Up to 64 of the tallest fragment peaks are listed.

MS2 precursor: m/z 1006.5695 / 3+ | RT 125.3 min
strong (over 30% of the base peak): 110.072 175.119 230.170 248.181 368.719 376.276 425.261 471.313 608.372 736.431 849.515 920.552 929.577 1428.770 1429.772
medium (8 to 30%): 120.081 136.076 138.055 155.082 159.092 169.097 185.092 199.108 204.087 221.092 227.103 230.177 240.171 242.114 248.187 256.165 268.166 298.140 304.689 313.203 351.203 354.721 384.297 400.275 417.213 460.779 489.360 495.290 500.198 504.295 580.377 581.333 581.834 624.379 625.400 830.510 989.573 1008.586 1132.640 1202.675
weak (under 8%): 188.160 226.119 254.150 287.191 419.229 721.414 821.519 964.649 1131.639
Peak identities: 175.119 y(1), 830.510 y(8), 929.577 y(9), 1131.639 y(11), 1202.675 y(12), 1428.770 y(14), 287.191 b(1), 400.275 b(2), 471.313 b(3), 608.372 b(4), 304.689 b(4)²⁺, 736.431 b(5), 368.719 b(5)²⁺, 849.515 b(6), 425.261 b(6)²⁺, 920.552 b(7), 460.779 b(7)²⁺, 504.295 b(8)²⁺, 581.333 b(10)²⁺, 989.573 b(8)-H2O, 495.290 b(8)-H2O²⁺, 580.377 a(4), 821.519 a(6), 155.082 PG internal, 185.092 SP internal, 199.108 PE-CO internal, 227.103 PE internal, 242.114 SPG internal, 268.166 PGL internal, 298.140 PEA internal, 500.198 PEASD internal, 110.072 imm(H), 230.170 cleaved tag, 581.834 b(10)²⁺ iso1, 1429.772 y(14) iso1
Peptide call: [TMT6plex]-GLAHQLASPGLTTLPEASDVGSITLALR, very strong
PTMs: a TMT 6/10/11-plex tag on the N-terminus
Precursor error: +3.5 ppm
Share of listed intensity explained: 69%
Cleavages seen: 15 of 27
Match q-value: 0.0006
Protein match: Serine/threonine-protein kinase mTOR (MTOR, P42345)
Residues: 560-587
Taxon: Homo sapiens
Observed mass: 3016.687 Da
Residues the ladder does not order: P9-G10, L11-L14, P15-E16, S18-D19, G21-L27

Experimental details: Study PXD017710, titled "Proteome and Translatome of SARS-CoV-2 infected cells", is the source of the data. Sampled organism(s): Homo sapiens. Experimental condition: run type: fraction series; material: cells; fraction: 6. For digestion, trypsin was used. Tandem mass spectra were obtained on Q Exactive HF by means of HCD fragmentation.